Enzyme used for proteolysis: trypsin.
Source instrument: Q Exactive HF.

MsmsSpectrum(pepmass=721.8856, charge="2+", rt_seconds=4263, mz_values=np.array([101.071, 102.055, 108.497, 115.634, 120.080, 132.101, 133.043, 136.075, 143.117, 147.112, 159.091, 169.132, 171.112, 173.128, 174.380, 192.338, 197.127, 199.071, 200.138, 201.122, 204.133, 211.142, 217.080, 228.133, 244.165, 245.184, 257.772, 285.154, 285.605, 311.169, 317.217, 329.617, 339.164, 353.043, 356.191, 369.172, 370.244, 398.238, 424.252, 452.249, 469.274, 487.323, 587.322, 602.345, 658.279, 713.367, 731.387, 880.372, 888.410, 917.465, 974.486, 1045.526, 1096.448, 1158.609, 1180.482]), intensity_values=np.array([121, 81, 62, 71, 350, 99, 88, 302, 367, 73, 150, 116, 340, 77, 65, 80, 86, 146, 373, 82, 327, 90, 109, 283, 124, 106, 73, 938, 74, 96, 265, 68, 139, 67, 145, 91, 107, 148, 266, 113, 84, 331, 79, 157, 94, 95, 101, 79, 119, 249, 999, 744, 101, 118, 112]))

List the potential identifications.
GLNLAGWEDGLLGK
Match confidence: 99%

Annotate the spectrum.
- immonium E, 102.055
- a2, 143.117
- y1, 147.112
- immonium W, 159.091
- b2, 171.112
- internal LN-CO, 200.138
- y2, 204.133
- internal LN, 228.133
- b3, 285.154
- y3, 317.217
- internal NLAG, 356.191
- a4, 370.244
- b4, 398.238
- b5-NH3, 452.249
- b5, 469.274
- y5, 487.323
- y6, 602.345
- precursor-NH3++, 713.367
- y7, 731.387
- y8, 917.465
- y9, 974.486
- y10, 1045.526
- y11, 1158.609